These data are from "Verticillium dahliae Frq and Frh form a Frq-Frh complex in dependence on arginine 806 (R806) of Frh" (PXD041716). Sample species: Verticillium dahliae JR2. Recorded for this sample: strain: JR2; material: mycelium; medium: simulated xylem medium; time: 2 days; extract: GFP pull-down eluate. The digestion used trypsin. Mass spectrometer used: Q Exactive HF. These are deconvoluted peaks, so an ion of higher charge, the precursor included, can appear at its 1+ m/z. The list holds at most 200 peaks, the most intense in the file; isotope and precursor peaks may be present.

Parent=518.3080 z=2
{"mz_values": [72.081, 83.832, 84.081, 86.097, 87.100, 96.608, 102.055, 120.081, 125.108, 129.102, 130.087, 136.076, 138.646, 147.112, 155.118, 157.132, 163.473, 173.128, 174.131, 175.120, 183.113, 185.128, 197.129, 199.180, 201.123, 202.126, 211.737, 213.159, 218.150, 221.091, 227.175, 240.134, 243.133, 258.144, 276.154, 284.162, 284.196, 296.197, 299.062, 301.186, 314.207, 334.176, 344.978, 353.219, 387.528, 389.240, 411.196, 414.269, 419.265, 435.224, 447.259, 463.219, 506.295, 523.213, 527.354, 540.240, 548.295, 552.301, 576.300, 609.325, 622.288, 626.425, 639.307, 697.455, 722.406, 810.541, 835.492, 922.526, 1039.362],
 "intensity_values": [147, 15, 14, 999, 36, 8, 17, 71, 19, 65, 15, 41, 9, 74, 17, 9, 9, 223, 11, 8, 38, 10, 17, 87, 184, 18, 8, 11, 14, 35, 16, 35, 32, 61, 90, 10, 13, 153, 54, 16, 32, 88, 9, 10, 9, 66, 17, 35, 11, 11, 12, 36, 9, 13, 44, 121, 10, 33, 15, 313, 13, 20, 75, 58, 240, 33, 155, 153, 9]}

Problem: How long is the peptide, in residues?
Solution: 9 residues.

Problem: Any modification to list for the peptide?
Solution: Negative.

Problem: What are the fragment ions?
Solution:
84.081,immonium K-NH3
86.097,immonium L/I
87.100,immonium L/I M+1
102.055,immonium E
129.102,y1-H2O
130.087,y1-NH3
136.076,immonium Y
147.112,y1
173.128,a2
174.131,a2 M+1
183.113,b2-H2O
199.180,internal LI-CO
201.123,b2
202.126,b2 M+1
221.091,internal GY
227.175,internal LI
243.133,internal LE
258.144,y2-H2O
276.154,y2
284.196,internal LIG
296.197,b3-H2O
314.207,b3
334.176,internal IGY
389.240,y3
447.259,internal LIGY
463.219,internal GYLE
552.301,y4
609.325,y5
722.406,y6
835.492,y7
922.526,y8

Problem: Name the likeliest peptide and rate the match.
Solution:
1. LSLIGYLEK (0.99)

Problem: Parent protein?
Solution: CREG-like beta-barrel domain-containing protein (BJF96_g3752, A0A444S400), residues 234 to 242.